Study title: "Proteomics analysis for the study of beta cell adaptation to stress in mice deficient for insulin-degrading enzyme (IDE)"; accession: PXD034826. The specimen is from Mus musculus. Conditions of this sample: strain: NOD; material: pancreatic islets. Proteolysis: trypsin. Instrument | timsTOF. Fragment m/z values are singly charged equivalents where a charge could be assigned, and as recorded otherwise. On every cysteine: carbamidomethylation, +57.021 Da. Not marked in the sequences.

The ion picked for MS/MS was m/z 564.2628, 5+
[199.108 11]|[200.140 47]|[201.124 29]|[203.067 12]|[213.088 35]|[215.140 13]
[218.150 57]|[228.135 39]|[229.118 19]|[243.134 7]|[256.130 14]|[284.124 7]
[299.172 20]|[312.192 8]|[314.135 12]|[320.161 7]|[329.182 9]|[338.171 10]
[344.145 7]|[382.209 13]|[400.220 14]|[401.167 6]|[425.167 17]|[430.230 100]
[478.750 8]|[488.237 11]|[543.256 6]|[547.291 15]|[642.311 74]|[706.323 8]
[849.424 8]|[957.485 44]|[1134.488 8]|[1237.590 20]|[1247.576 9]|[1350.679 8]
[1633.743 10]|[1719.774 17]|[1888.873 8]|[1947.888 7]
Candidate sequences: no peptide assigned